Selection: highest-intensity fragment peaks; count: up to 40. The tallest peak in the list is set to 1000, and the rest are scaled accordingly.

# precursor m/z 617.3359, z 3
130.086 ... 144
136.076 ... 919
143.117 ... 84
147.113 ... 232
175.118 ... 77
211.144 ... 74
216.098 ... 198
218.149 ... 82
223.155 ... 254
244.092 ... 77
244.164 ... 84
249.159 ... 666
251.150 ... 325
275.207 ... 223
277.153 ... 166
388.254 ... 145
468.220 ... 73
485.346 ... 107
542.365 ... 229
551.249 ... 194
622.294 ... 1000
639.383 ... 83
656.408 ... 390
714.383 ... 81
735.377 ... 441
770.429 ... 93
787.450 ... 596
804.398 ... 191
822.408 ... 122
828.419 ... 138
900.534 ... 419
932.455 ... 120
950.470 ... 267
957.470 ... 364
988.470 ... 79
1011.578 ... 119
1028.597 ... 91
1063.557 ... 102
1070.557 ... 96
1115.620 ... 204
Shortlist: {"HLQGDALSQLMNGPIKK": "very strong, 99%"}
Modifications: none | Formula: C80H136N24O24S | Backbone bonds with an ion: 11 of 16 | Source protein: Retinoid-inducible serine carboxypeptidase (Scpep1, Q920A5) | Precursor neutral mass: 1848.986 Da
Peak assignments:
- y1, 147.113
- y2, 275.207
- y4, 485.346
- y5, 542.365
- y6, 656.408
- y7, 787.450
- y8, 900.534
- y9, 1028.597
- y10, 1115.620
- b2, 251.150
- b6, 622.294
- b7, 735.377
- b8, 822.408
- b9, 950.470
- b10, 1063.557
- y1-NH3, 130.086
- y6-NH3, 639.383
- y7-NH3, 770.429
- b8-H2O, 804.398
- b9-H2O, 932.455
- a2, 223.155
- int. PI, 211.144
- int. SQ, 216.098
- int. GDA, 244.092
Probable second peptide in the scan: YLENYYGLAK, 2+, precursor 617.31. Ions: y2 218.149, b2 277.153, y4 388.254, y6 714.383, y7 828.419, y8 957.470, y9 1070.557

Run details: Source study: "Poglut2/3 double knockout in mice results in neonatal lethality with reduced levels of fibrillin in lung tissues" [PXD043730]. The sample originates from Mus musculus. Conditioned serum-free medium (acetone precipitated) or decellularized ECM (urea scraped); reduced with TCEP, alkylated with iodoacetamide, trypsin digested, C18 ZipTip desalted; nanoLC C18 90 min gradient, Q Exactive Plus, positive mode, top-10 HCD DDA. The digestion used trypsin. Fragmentation method: HCD.